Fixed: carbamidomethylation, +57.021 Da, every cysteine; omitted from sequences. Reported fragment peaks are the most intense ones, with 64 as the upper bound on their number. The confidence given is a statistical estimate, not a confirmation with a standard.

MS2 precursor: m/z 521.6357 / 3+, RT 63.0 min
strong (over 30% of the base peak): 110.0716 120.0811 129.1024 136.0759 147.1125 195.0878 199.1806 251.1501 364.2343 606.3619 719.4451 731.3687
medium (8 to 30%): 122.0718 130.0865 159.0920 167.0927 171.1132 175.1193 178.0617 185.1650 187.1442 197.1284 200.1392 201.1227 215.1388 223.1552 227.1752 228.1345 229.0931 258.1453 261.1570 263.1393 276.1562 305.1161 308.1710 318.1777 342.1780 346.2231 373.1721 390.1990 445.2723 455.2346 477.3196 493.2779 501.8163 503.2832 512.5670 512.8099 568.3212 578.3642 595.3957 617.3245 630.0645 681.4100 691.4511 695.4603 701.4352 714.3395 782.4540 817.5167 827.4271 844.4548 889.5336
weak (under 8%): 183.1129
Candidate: HIILELLNNLNEK, probability 0.99
PTMs: none; From protein: Serpin domain-containing protein (PSYICH_LOCUS4499, A0A9P0G8C3); Order not shown by the fragments: H1-I2
Fragment assignments: 110.0716 is H immonium | 129.1024 is y(1)-H2O | 130.0865 is y(1)-NH3 | 147.1125 is y(1) | 199.1806 is internal II-CO | 200.1392 is internal LN-CO | 223.1552 is a(2) | 227.1752 is internal II | 228.1345 is internal LN | 229.0931 is internal NN | 251.1501 is b(2) | 258.1453 is y(2)-H2O | 276.1562 is y(2) | 342.1780 is internal LNN | 346.2231 is b(3)-H2O | 364.2343 is b(3) | 373.1721 is y(3)-NH3 | 390.1990 is y(3) | 477.3196 is b(4) | 503.2832 is y(4) | 578.3642 is a(5) | 606.3619 is b(5) | 617.3245 is y(5) | 691.4511 is a(6) | 701.4352 is b(6)-H2O | 714.3395 is y(6)-NH3 | 719.4451 is b(6) | 731.3687 is y(6) | 827.4271 is y(7)-NH3 | 844.4548 is y(7)

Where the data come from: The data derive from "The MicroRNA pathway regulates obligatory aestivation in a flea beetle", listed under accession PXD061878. The sample material stems from Psylliodes chrysocephalus. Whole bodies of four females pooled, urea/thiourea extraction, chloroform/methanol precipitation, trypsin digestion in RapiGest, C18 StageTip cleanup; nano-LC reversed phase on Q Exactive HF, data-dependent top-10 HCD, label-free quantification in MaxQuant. The sample: material: whole body, adult females (pool of 4). Proteins were digested with trypsin. The data were collected using HCD fragmentation.